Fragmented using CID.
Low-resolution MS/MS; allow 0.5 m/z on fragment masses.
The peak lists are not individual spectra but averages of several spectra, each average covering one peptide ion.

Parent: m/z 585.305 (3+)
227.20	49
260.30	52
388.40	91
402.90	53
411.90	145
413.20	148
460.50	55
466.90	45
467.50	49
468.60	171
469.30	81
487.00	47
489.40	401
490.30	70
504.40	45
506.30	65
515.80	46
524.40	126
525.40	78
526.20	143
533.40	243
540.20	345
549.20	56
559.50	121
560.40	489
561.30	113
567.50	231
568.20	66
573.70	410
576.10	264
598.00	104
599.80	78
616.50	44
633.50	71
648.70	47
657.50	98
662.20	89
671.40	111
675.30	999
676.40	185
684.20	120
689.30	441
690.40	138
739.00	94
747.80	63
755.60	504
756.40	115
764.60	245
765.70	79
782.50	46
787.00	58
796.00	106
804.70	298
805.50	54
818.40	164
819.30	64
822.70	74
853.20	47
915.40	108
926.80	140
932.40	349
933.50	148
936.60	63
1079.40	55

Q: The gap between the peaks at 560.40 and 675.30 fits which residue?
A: It works out to 114.90, which fits aspartate (D) (residue mass 115.03).

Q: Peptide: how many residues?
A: It contains 15 residues.

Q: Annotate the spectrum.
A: y4 (489.40), y5 +A (560.40), y6 +D (675.30), y7^2+ +F (411.90), y8^2+ +N (468.60), y9^2+ +E (533.40), y13^2+ (764.60), b2 +LL (227.20), b4 +GE (413.20), b6 +YI (689.30), b7 +E (818.40), b8 +N (932.40), b8^2+ (466.90), b9 +F (1079.40), b9^2+ (540.20), b10^2+ +D (598.00), b11^2+ +A (633.50), b12^2+ +T (684.20), b13^2+ +Q (747.80), b14^2+ +L (804.70), y9-H2O^2+ (524.40), b8-NH3 (915.40), b13-H2O^2+ (739.00), y11^2+ or b6-H2O (671.40), y4 13C (490.30), y5 13C (561.30), y6 13C (676.40), b6 13C (690.40), b7 13C (819.30), b8 13C (933.50)

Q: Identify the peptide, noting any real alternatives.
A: LLGEYIENFDATQLK
ID confidence: 99%
Lower-ranked matches: -

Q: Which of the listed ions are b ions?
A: b2, b4, b6, b7, b8, b9, b10, b11, b12, b13 and b14.

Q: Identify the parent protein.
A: Intermembrane lipid transfer protein vps1302 (vps1302, O42926), residues 13 to 27.